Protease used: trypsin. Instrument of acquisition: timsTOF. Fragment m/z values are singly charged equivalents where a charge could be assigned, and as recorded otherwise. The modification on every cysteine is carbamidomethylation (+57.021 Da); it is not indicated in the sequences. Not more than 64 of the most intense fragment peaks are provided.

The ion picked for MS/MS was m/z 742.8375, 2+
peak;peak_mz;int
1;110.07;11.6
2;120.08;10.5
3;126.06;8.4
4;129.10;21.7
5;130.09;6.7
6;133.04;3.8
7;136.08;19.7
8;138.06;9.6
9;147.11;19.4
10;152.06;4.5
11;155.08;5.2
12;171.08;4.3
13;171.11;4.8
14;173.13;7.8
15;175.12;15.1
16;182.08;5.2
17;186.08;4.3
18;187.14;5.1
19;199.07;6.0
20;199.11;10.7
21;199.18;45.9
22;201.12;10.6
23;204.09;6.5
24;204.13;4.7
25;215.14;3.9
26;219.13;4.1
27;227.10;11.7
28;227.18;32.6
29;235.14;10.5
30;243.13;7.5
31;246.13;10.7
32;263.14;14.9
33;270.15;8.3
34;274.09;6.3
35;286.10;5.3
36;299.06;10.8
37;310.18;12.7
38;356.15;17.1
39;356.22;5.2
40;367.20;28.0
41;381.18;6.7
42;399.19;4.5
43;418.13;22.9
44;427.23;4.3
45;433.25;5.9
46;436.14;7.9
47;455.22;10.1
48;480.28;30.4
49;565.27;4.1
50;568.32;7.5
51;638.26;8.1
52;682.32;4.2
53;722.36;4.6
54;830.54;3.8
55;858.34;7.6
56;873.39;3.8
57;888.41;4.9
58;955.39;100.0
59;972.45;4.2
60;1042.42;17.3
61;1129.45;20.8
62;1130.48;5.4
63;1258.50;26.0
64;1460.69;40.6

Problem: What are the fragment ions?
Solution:
175.12: y1 +R
638.26: y5
858.34: y7 +GY
955.39: y8 +P
1042.42: y9 +S
1129.45: y10 +S
1258.50: y11 +E
227.18: b2 +LL
356.22: b3 +E
199.18: a2
133.04: imm. C(cam)
136.08: imm. Y

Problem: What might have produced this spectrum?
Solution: LLESSPGYSCSER
Confidence: 99%